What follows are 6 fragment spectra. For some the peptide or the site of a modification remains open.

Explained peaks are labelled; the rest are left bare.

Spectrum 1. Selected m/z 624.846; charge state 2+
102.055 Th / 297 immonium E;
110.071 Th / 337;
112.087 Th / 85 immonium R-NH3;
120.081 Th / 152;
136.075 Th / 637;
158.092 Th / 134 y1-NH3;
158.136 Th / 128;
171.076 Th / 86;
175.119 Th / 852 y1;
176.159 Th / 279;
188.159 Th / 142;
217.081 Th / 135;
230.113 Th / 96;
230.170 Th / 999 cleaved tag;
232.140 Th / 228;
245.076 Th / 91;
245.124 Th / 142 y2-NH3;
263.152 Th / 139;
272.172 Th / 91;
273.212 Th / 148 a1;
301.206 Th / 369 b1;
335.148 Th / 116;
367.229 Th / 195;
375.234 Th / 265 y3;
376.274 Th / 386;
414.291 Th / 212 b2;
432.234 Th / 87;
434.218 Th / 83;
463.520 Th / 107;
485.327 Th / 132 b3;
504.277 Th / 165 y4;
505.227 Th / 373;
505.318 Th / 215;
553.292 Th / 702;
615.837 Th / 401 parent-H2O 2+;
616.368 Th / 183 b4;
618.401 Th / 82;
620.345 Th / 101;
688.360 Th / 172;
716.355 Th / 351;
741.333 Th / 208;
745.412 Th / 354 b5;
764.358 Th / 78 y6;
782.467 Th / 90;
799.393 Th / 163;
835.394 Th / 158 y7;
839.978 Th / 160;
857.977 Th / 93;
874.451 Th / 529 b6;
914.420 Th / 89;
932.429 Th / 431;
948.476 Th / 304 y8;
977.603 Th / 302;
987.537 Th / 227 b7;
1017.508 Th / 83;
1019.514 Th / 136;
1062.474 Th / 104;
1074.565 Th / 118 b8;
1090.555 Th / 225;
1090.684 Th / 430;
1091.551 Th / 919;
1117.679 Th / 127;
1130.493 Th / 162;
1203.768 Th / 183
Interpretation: [TMT6plex]-AIAMEEISR
Estimated confidence: confident
Explained intensity: 40%
Protein's organism: Nematostella vectensis
Order not fixed by the main ion series: none

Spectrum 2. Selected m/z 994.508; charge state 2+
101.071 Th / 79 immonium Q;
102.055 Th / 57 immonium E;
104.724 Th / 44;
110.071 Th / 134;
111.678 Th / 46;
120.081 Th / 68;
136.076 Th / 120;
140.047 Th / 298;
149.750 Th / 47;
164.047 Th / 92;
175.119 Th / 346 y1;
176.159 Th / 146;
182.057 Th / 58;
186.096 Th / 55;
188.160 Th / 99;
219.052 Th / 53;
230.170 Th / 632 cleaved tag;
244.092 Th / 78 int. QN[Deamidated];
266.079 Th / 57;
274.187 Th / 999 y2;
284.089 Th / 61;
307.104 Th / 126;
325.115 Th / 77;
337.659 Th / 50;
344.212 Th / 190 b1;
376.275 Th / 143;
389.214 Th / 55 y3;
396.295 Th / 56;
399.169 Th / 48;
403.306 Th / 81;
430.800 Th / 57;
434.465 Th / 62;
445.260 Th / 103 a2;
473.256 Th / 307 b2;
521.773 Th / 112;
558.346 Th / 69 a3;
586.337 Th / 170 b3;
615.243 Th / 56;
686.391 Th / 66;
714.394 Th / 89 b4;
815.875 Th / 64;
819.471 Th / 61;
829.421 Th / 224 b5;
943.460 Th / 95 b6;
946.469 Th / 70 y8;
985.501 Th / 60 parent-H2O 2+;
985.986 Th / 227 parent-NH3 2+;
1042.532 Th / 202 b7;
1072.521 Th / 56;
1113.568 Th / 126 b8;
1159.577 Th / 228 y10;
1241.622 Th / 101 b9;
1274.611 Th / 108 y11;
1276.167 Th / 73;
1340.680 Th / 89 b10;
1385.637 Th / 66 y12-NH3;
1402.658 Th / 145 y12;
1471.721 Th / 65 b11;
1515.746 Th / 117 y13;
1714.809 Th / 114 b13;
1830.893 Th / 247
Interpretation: [TMT6plex]-NELQN[Deamidated]NVAQVMQDVR
Estimated confidence: confident
Explained intensity: 65%
Protein's organism: Nematostella vectensis
Order not fixed by the main ion series: none

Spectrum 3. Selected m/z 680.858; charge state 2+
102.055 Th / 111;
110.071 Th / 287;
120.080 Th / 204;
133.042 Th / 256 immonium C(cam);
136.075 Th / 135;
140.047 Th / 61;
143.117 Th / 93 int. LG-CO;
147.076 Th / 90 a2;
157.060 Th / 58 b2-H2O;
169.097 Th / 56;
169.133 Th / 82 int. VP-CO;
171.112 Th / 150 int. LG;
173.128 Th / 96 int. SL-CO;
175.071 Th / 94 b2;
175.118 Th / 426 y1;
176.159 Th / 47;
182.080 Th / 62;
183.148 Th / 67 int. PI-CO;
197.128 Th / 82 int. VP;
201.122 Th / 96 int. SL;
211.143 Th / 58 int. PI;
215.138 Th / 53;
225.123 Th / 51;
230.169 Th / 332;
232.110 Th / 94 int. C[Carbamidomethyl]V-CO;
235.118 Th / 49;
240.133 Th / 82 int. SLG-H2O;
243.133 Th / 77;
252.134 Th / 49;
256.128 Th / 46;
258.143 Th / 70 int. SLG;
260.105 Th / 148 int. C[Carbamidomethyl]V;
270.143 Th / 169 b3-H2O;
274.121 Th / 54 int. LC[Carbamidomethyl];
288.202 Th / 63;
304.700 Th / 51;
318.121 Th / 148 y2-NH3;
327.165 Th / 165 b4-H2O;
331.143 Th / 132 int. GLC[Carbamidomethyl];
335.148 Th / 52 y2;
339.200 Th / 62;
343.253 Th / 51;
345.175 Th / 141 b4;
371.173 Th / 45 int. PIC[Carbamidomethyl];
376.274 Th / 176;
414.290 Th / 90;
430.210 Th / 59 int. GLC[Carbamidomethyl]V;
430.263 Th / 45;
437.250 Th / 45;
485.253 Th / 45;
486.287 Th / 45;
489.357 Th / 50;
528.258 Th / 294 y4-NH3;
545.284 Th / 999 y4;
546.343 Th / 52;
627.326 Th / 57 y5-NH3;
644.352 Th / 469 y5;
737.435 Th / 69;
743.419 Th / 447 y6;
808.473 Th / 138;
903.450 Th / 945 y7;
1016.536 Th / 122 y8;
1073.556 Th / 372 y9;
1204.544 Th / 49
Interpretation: SSLGLC[Carbamidomethyl]VVPIC[Carbamidomethyl]R
Estimated confidence: confident
Explained intensity: 72%
Protein's organism: Nematostella vectensis
Order not fixed by the main ion series: P9-I10

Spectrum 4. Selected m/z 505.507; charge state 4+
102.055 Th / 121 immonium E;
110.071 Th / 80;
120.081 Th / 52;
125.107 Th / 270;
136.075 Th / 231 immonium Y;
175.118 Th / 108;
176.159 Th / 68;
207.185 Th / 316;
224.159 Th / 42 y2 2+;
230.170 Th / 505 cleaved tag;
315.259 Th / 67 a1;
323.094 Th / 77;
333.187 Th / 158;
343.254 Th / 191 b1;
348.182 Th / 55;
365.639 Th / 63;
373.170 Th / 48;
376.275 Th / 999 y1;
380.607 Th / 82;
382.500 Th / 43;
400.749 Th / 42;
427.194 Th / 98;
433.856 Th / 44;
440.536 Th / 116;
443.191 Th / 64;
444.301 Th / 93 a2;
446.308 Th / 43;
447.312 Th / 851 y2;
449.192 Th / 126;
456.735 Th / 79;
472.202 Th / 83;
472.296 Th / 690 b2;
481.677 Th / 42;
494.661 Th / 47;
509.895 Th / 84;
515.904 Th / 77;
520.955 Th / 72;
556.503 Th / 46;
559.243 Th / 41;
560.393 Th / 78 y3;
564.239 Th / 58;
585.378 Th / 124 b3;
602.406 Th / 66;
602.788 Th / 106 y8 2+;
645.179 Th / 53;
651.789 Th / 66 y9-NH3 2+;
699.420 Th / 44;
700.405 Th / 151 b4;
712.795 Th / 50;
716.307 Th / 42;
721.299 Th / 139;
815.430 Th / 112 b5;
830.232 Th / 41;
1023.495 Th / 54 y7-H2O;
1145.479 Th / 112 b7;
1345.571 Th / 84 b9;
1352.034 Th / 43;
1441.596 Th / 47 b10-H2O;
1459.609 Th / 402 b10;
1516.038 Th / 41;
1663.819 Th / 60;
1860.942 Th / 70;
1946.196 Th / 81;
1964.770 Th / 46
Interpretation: [TMT6plex]-LELDDYEAENLAK[TMT6plex] with a calcium ion in place of two protons (+37.947 Da); the site is not settled
Estimated confidence: probable
Protein's organism: Nematostella vectensis

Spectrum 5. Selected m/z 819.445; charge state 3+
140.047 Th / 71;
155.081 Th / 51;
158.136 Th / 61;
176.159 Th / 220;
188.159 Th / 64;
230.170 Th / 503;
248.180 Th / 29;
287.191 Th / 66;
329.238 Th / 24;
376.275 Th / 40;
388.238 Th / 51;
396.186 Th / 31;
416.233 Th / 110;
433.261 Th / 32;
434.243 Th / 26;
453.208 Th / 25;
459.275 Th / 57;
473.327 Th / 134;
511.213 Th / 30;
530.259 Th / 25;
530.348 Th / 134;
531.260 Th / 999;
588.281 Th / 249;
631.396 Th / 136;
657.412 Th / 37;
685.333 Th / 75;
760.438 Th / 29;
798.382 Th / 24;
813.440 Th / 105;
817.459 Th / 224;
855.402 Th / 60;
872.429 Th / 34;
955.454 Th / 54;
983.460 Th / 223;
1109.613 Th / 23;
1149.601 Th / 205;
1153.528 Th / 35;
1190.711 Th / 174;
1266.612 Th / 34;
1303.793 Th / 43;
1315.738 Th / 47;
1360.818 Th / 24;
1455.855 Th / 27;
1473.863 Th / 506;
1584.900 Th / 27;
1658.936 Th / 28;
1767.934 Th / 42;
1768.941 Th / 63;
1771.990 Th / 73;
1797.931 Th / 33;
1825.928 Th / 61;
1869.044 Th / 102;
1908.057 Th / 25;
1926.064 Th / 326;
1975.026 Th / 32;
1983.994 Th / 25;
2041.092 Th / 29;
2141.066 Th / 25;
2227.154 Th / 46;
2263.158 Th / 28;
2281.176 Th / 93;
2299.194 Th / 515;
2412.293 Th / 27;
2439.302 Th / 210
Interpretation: no reliable match

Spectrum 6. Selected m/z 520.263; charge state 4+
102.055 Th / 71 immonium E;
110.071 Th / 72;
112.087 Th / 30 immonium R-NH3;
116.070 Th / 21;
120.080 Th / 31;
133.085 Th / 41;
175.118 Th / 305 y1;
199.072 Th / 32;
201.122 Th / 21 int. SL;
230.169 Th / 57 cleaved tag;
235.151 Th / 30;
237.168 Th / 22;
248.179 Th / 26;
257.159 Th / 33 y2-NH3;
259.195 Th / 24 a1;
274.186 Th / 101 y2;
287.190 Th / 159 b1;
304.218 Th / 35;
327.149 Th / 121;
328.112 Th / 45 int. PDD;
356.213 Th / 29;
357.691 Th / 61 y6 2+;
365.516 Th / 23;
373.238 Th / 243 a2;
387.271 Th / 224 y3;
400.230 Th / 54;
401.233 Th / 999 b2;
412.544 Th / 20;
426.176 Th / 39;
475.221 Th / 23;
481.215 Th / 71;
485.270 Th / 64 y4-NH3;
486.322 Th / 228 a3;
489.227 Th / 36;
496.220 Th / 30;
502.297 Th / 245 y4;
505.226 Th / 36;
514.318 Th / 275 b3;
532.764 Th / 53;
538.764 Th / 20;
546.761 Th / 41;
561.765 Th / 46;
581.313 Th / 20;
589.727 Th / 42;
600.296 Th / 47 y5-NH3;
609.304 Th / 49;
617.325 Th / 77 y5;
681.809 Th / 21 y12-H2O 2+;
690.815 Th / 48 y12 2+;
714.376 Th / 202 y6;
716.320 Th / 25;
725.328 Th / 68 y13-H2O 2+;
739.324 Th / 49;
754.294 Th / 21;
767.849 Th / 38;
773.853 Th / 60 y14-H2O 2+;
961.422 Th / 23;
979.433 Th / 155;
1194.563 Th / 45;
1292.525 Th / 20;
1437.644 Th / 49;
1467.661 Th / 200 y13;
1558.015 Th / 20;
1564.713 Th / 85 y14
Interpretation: [TMT6plex]-GNLPSGESLLEPDDIVR, carrying a calcium ion in place of two protons (+37.947 Da) at an undetermined site
Estimated confidence: probable
Protein's organism: Nematostella vectensis

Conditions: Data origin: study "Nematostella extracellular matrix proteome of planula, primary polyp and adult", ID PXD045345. Sample source (organism): Nematostella vectensis. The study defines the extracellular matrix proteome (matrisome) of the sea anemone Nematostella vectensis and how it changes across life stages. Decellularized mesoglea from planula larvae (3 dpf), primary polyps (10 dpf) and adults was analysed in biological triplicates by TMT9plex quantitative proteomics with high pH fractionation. The proteins underwent trypsin digestion. The instrument was Q Exactive.